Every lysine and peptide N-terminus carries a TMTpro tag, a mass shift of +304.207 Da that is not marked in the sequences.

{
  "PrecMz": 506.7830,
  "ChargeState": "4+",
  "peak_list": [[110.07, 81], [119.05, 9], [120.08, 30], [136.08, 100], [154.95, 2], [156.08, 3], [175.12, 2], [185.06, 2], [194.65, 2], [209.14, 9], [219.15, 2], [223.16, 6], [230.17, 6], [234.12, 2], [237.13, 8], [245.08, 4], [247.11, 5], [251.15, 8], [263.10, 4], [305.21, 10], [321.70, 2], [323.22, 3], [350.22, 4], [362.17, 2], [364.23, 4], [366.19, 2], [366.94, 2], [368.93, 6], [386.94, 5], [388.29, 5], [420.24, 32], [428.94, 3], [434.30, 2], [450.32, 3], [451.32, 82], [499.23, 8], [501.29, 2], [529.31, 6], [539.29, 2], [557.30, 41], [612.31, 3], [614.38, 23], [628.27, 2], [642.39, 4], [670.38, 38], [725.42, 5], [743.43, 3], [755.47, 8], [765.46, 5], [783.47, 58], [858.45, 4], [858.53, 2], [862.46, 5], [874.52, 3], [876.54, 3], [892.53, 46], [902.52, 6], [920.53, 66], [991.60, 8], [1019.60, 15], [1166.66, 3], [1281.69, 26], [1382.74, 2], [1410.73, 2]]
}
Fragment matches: 451.32 [y1 +K], 614.38 [y2 +Y], 743.43 [y3 +E], 858.45 [y4 +D], 420.24 [b1 +N[Deamidated]], 557.30 [b2 +H], 670.38 [b3 +L], 783.47 [b4 +L], 920.53 [b5 +H], 1019.60 [b6 +V], 1166.66 [b7 +F], 1281.69 [b8 +D], 1410.73 [b9 +E], 434.30 [y1-NH3], 725.42 [y3-H2O], 539.29 [b2-H2O], 765.46 [b4-H2O], 902.52 [b5-H2O], 501.29 [b6-H2O²⁺], 529.31 [a2], 642.39 [a3], 755.47 [a4], 892.53 [a5], 991.60 [a6], 1382.74 [a9], 209.14 [internal-HV-CO], 223.16 [internal-HL-CO], 237.13 [internal-HV], 245.08 [internal-DE], 251.15 [internal-HL], 263.10 [internal-FD], 350.22 [internal-LHV], 362.17 [internal-VFD], 364.23 [internal-HLL], 499.23 [internal-HVFD], 110.07 [imm(H)], 120.08 [imm(F)], 136.08 [imm(Y)], 305.21 [cleaved tag]
Sequence: N[Deamidated]HLLHVFDEYK
Conf.: 0.99
Formula: C82[13C]14H144N18[15N]4O25; Monoisotopic mass: 2023.1024 Da; Mass error: +0.2 ppm; Bond coverage: 10 of 10; Protein: Annexin A4 (ANXA4, P09525); Protein positions: 203-213; Order taken from the database: none

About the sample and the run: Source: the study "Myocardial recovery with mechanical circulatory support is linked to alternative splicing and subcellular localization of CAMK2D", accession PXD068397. Taxon: Homo sapiens. Digest: trypsin. Run on Q Exactive HF-X. Note that fragments of known charge are reported as if singly charged.